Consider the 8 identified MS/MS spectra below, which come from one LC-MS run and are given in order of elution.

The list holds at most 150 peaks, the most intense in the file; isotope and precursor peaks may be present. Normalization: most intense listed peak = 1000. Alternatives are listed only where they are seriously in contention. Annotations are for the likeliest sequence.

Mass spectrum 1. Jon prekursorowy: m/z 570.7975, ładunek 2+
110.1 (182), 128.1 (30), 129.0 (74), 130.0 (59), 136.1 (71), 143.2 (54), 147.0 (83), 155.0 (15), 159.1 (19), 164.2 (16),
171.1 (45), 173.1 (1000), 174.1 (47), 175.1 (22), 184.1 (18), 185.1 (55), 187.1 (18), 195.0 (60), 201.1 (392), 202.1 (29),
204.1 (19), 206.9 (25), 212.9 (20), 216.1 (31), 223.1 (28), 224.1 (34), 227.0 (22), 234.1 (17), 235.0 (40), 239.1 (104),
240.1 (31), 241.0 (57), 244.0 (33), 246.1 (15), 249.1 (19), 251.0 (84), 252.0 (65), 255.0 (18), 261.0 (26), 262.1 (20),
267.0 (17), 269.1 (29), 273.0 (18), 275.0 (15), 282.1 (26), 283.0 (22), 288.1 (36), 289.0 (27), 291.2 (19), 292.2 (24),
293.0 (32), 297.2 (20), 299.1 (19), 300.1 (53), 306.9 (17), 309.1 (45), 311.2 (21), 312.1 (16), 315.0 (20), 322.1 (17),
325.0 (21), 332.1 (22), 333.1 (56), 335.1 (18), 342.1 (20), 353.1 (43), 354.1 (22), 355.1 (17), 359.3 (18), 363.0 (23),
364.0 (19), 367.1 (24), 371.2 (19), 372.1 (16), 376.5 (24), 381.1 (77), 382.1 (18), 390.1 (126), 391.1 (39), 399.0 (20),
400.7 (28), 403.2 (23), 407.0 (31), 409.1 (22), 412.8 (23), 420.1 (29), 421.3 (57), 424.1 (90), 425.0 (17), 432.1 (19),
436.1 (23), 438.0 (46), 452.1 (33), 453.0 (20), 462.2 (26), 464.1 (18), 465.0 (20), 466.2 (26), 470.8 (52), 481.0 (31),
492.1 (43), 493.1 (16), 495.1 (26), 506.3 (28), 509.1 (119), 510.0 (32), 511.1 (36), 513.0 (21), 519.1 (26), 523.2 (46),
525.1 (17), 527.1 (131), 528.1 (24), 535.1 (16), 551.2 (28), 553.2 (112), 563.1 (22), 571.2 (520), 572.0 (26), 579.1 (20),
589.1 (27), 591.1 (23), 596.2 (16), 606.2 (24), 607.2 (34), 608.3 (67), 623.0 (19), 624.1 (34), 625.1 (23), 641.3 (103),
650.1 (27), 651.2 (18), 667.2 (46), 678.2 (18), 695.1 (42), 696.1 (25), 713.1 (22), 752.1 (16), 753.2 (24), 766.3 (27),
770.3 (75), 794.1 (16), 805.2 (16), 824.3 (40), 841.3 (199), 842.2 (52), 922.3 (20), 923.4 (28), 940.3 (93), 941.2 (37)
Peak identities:
147.0 → y1
333.1 → y2
390.1 → y3
527.1 → y4
641.3 → y5
770.3 → y6
841.3 → y7
940.3 → y8
201.1 → b2
300.1 → b3
129.0 → y1-18
509.1 → y4-18
824.3 → y7-17
923.4 → y8-17
282.1 → b3-18
353.1 → b4-18
173.1 → a2
110.1 → imm(H)
391.1 → y3+i
510.0 → y4-18+i
528.1 → y4+i
842.2 → y7+i
941.2 → y8+i
What it could be:
- SLVAENHGWK (near certain, 99%)

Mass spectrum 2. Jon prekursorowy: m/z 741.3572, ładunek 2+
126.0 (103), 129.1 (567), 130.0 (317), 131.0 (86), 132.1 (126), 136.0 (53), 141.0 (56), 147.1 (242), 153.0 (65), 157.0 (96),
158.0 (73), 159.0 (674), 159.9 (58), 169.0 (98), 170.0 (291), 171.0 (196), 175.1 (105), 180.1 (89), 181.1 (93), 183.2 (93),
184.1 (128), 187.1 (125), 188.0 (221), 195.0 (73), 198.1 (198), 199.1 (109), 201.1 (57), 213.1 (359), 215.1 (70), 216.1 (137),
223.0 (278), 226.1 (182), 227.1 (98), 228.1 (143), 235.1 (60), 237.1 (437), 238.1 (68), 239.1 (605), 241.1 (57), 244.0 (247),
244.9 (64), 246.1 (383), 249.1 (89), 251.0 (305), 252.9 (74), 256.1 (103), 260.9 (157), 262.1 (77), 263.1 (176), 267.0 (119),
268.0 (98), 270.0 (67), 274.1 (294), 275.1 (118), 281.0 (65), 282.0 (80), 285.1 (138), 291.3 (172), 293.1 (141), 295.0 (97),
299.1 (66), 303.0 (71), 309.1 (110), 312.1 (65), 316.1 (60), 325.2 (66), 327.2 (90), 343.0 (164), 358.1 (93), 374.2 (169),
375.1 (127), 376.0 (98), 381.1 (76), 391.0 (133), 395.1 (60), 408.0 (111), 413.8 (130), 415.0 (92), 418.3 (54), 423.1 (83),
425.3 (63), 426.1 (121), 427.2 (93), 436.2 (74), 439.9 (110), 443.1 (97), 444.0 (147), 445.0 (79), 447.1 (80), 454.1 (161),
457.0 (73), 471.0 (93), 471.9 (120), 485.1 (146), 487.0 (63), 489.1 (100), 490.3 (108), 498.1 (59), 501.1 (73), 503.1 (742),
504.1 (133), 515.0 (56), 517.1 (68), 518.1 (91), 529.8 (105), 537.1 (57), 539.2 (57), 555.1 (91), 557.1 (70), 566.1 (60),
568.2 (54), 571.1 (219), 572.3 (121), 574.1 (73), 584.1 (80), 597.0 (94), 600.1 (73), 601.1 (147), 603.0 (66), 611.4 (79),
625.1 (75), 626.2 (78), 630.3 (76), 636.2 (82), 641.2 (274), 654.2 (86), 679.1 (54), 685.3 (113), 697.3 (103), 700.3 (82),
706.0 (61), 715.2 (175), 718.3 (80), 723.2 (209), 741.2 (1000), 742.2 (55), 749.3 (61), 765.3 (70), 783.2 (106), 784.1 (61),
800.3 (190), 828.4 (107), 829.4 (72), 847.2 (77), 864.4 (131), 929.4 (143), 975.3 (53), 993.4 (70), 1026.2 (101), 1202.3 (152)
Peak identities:
147.1 → y1
246.1 → y2
374.2 → y3
636.2 → y5
749.3 → y6
864.4 → y7
216.1 → b2
303.0 → b3
129.1 → y1-18
198.1 → b2-18
285.1 → b3-18
828.4 → b7-18
188.0 → a2
489.1 → b4 or y4
159.0 → imm(W)
What it could be:
- QSSWEDLM(+15.99)DKVK (near certain, 99%)

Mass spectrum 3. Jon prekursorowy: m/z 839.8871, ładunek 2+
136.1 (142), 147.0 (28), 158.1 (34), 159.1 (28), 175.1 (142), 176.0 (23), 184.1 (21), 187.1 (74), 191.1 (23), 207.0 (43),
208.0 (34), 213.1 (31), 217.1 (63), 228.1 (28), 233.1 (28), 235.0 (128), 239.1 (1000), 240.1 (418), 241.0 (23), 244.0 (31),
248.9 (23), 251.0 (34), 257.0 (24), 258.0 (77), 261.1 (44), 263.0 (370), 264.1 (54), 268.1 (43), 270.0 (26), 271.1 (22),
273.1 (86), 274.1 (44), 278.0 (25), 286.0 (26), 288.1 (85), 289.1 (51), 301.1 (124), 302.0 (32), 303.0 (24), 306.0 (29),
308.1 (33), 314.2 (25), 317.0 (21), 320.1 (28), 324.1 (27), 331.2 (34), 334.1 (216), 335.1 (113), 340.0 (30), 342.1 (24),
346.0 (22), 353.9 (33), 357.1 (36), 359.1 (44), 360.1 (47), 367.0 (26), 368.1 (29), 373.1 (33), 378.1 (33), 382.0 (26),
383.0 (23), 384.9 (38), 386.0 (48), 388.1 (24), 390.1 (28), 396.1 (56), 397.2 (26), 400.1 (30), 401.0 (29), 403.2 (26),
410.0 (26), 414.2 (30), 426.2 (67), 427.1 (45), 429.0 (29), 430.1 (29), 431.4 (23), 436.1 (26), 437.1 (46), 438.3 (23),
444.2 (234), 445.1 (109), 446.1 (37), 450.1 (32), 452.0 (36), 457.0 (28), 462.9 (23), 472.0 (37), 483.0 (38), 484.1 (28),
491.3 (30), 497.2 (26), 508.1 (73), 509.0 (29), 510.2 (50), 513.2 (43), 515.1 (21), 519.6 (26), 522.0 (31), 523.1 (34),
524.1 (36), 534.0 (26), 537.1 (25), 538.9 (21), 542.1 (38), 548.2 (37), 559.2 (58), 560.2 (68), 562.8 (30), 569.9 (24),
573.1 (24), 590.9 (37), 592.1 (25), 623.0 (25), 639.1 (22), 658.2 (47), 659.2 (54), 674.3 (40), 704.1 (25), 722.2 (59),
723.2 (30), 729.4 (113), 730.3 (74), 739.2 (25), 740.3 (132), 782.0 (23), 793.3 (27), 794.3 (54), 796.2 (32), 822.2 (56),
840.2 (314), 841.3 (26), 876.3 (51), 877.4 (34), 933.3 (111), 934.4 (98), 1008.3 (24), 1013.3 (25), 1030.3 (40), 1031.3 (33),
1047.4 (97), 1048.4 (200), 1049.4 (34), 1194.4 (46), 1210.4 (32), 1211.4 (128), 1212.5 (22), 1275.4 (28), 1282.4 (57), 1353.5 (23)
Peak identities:
175.1 → y1
508.1 → y4
793.3 → y7
263.0 → b2
334.1 → b3
739.2 → b7
235.0 → a2
136.1 → imm(Y)
509.0 → y4+i
What it could be:
- FDAAYNGFAVDSM(+15.99)VR (very likely, 90%)

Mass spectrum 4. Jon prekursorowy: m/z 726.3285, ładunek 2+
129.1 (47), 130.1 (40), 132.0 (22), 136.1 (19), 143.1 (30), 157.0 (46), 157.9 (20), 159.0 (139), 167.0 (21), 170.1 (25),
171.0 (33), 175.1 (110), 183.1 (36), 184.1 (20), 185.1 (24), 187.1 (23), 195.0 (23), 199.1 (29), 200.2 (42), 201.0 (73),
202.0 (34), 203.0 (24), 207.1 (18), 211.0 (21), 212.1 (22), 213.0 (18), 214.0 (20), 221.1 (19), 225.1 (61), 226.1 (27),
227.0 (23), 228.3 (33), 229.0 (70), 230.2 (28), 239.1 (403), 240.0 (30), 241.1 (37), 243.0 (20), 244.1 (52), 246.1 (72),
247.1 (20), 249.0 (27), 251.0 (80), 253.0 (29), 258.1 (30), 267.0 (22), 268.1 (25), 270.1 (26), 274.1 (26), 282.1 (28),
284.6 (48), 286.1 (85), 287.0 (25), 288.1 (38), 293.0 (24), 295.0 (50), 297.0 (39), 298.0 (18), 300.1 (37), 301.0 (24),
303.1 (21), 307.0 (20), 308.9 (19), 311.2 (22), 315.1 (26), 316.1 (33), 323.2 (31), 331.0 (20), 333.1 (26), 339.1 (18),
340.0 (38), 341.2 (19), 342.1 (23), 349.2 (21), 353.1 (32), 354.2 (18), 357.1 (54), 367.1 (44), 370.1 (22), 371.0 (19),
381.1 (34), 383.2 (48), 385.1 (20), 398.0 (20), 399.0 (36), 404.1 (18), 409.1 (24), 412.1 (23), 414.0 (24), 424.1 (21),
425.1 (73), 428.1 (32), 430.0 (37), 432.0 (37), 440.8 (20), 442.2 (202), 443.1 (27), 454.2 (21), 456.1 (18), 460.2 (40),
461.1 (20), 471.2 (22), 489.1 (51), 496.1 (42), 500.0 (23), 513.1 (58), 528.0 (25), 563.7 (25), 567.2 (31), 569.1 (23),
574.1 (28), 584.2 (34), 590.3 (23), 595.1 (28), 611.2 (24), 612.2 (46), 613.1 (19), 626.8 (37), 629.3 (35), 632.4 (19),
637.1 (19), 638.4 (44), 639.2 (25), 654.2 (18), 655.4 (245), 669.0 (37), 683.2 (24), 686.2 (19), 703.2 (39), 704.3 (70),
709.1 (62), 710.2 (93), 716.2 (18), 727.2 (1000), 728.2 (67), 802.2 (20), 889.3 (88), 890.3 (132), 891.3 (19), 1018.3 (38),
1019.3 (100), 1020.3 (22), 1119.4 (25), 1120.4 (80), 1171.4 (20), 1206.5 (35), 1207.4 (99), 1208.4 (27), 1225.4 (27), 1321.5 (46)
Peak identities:
175.1 → y1
274.1 → y2
460.2 → y3
703.2 → y5
889.3 → y6
1018.3 → y7
1119.4 → y8
1206.5 → y9
246.1 → b2
333.1 → b3
442.2 → y3-18
229.0 → b2-17
315.1 → b3-18
316.1 → b3-17
159.0 → imm(W)
443.1 → y3-18+i
What it could be:
- MNSTEWNEWVR (very likely, 90%)

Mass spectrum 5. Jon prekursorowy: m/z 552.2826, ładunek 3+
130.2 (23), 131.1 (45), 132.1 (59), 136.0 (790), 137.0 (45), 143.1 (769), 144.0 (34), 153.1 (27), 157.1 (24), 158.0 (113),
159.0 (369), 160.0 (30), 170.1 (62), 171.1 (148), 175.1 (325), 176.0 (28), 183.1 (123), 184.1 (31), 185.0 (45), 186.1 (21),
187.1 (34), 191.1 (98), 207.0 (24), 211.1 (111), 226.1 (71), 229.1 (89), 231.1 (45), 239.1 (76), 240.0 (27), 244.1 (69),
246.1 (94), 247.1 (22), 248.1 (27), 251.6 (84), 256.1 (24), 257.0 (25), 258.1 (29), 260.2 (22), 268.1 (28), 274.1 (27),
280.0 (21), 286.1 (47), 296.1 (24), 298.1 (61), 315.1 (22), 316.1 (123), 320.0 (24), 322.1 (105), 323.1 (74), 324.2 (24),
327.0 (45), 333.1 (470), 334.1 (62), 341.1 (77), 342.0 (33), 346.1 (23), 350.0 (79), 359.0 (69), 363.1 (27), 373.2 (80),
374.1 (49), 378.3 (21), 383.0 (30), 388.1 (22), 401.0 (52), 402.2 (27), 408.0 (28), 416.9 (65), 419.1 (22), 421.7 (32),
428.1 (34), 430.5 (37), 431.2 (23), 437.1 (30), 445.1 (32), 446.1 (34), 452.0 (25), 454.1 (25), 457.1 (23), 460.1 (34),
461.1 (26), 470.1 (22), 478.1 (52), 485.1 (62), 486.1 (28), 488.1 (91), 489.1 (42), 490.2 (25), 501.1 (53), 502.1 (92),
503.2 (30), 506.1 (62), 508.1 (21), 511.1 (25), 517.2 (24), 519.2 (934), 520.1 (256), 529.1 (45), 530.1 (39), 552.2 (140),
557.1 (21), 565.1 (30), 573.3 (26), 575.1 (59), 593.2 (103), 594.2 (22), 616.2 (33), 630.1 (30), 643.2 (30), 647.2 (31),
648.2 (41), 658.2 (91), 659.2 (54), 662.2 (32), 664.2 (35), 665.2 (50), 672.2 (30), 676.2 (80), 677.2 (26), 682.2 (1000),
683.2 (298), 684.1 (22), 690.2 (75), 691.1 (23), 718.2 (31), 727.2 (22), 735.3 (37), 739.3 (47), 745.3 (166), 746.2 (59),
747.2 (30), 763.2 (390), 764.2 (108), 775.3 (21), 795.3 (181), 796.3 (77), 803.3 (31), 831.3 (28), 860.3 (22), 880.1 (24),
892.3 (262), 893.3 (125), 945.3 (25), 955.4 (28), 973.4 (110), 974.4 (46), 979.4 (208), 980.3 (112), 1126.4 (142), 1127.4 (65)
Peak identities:
175.1 → y1
246.1 → y2
333.1 → y3
519.2 → y4
682.2 → y5
795.3 → y6
892.3 → y7
979.4 → y8
1126.4 → y9
171.1 → b2
401.0 → b4
529.1 → b5
676.2 → b6
763.2 → b7
860.3 → b8
973.4 → b9
229.1 → y2-17
316.1 → y3-17
502.1 → y4-17
658.2 → b6-18
745.3 → b7-18
143.1 → a2
158.0 → y1-17 or y3-18(2+)
136.0 → imm(Y)
159.0 → imm(W)
503.2 → y4-17+i
520.1 → y4+i
677.2 → b6+i
683.2 → y5+i
764.2 → b7+i
796.3 → y6+i
893.3 → y7+i
974.4 → b9+i
980.3 → y8+i
1127.4 → y9+i
What it could be:
- GIDDKFSPLYWSAR (near certain, 99%)

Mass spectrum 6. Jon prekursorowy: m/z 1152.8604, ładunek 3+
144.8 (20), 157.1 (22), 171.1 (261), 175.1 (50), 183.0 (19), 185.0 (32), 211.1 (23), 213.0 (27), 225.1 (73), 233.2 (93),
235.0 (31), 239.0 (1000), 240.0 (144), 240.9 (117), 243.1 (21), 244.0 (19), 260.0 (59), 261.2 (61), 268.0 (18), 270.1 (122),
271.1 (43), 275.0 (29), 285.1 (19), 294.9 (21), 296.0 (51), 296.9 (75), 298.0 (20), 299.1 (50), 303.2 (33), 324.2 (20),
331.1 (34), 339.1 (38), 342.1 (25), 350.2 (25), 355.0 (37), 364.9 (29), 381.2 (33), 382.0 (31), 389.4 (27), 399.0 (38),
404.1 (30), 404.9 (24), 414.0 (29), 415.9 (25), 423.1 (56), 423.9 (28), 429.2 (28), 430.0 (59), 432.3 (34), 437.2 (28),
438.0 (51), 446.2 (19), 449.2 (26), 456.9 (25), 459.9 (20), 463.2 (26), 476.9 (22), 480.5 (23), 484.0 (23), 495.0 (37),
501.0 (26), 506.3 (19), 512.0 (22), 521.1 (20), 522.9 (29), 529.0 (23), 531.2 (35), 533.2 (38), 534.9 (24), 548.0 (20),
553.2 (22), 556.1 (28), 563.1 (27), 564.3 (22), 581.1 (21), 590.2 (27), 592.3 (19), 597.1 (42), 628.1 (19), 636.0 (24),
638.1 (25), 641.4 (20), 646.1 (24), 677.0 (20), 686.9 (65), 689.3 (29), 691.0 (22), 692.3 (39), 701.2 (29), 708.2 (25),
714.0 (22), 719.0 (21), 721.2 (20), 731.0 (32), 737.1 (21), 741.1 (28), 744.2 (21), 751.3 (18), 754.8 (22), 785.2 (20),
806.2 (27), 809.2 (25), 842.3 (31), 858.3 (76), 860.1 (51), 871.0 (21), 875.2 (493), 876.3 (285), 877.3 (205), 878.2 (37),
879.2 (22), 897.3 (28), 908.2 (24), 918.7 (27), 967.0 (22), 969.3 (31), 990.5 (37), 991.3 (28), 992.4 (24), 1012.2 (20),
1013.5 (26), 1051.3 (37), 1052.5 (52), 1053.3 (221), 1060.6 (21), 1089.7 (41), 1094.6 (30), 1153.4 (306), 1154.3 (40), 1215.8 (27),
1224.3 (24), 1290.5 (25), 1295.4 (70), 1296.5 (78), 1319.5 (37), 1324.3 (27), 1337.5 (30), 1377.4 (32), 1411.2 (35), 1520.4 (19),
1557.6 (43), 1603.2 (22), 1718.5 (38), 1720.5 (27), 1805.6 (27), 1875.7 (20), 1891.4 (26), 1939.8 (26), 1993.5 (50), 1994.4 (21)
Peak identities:
175.1 → y1
303.2 → y2
875.2 → y6
1295.4 → y10
1557.6 → y12
1053.3 → y17(2+)
171.1 → b2
270.1 → b3
692.3 → b6
806.2 → b8
876.3 → y6+i
What it could be:
- VAVVC(+57.02)YGGTPYSPITSSC(+57.02)FDAAYDPWC(+57.02)EKR (near certain, 99%)

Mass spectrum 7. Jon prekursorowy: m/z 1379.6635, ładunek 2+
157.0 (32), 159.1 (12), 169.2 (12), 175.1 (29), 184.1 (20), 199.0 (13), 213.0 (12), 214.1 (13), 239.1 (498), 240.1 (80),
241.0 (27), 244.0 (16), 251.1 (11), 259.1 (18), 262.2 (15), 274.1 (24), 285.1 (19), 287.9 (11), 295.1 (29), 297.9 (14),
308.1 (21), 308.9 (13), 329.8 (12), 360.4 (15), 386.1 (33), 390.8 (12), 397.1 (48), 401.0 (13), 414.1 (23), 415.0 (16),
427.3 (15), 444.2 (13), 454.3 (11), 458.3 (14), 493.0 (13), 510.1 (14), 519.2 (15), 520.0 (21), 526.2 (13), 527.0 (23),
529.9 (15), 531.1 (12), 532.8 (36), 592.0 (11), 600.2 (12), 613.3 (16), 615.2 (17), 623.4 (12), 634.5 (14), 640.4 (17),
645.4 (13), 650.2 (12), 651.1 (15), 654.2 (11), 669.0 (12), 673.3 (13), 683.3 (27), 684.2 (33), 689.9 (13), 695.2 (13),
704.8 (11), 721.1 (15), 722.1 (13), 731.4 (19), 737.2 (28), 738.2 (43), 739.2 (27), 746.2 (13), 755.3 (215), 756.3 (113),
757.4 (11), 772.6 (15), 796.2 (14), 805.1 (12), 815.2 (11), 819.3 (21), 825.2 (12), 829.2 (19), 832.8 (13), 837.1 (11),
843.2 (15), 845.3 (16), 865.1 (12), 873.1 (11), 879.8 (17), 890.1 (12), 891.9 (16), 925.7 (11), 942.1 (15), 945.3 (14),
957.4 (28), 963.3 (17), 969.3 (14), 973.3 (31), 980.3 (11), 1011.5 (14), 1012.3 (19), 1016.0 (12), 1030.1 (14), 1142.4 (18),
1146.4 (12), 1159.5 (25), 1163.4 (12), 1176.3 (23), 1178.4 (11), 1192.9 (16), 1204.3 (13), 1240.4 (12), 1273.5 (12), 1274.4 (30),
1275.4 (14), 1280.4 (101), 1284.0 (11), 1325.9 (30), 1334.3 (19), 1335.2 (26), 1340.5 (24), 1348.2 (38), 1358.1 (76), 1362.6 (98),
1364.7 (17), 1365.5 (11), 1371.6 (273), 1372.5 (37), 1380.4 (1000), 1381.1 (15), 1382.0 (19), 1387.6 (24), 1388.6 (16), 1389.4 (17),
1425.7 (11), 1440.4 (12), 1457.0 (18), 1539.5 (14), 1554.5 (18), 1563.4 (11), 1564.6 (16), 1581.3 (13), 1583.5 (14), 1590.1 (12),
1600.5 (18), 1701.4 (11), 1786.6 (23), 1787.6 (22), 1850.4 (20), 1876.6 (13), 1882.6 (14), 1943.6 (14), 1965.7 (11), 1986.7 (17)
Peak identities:
175.1 → y1
650.2 → y5
1371.6 → y12
285.1 → b2
414.1 → b3
640.4 → b5
755.3 → b6
1159.5 → b10
1273.5 → b11
1387.6 → b12
157.0 → y1-18
519.2 → y4-18
397.1 → b3-17
623.4 → b5-17
737.2 → b6-18
738.2 → b6-17
1142.4 → b10-17
386.1 → a3
739.2 → b6-17+i
756.3 → b6+i
1372.5 → y12+i
1388.6 → b12+i
What it could be:
- RQEIIDSMGENNGFTSMVVLC(+57.02)TTR (very likely, 90%)

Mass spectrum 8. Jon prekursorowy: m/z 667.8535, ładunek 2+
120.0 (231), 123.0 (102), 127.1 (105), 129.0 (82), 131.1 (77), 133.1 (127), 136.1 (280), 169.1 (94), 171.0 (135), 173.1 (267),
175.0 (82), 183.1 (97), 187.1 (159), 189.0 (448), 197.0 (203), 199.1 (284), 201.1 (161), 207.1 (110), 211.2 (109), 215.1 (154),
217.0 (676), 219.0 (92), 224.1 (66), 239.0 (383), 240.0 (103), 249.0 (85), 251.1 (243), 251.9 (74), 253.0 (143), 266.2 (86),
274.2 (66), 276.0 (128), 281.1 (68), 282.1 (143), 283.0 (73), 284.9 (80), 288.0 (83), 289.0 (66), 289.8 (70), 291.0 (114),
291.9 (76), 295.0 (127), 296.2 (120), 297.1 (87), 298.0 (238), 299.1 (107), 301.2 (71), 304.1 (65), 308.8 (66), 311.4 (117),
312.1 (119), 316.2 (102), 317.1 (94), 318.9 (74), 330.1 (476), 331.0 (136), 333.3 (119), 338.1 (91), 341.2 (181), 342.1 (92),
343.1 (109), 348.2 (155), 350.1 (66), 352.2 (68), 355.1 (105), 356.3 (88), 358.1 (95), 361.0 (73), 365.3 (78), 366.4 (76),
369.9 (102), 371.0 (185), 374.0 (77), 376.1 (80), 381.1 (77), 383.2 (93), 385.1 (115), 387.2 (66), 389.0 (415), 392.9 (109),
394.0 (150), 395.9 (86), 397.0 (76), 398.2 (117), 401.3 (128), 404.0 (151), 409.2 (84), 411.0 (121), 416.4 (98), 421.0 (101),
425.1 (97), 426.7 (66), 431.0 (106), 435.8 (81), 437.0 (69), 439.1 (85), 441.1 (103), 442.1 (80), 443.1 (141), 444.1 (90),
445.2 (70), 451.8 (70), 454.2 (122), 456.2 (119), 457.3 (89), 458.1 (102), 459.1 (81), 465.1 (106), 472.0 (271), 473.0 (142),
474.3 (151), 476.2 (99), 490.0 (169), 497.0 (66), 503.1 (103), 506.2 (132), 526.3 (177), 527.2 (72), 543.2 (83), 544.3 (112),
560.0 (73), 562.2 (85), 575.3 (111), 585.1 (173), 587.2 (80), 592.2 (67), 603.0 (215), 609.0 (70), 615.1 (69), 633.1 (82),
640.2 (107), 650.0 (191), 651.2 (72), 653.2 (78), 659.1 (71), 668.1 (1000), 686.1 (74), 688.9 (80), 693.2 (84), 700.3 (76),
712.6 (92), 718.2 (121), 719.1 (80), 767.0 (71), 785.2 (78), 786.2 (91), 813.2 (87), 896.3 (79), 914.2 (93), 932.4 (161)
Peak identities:
217.0 → b2
330.1 → b3
443.1 → b4
718.2 → b6
932.4 → b8
312.1 → b3-18
189.0 → y2 or a2
What it could be:
- SELIC(+57.02)DLTITVA (near certain, 98%)

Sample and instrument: The study's record names Vibrio cholerae O1 biovar El Tor str. N16961 and Vibrio phage ICP1_2006_E. Recorded for this sample: strain: ICP1_2006_Dha_E deltaCRISPR deltacas2-3; material: purified ICP1 virions; genotype: PLE-negative host; treatment: infection with ICP1_2006_Dha_E deltaCRISPR deltacas2-3 at MOI 2.5. Digestion enzyme: trypsin. Acquired on Orbitrap Fusion Lumos with HCD. Expect fragment mass errors of up to 0.5 m/z.